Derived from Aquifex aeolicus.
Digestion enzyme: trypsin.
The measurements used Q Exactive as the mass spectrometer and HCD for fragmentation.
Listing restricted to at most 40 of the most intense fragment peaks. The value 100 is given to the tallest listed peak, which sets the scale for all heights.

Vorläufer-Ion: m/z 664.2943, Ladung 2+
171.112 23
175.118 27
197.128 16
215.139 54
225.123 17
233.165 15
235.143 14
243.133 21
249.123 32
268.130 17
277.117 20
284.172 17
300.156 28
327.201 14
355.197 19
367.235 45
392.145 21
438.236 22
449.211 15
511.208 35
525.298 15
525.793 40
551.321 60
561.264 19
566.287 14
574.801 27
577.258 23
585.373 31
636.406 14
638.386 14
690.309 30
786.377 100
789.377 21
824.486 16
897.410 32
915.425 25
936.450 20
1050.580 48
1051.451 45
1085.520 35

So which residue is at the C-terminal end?
R = arginine.

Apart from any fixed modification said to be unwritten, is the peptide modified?
Nope.

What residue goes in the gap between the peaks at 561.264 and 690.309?
Observed difference: 129.045. Matching residue: glutamate (E). Residue mass: 129.043.

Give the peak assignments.
- 1051.451: y8
- 249.123: a2
- 690.309: y5
- 175.118: y1
- 392.145: b3
- 789.377: y6
- 936.450: y7
- 277.117: b2
- 561.264: y4

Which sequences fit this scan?
- FEDFVEQEER (prob. 99%)

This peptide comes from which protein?
GDP-mannose:di-myo-inositol-1,3'-phosphate beta-1,2-mannosyltransferase (mds, O67214), residues 226 to 235.

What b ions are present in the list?
b2 and b3.

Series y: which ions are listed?
y1, y4, y5, y6, y7 and y8.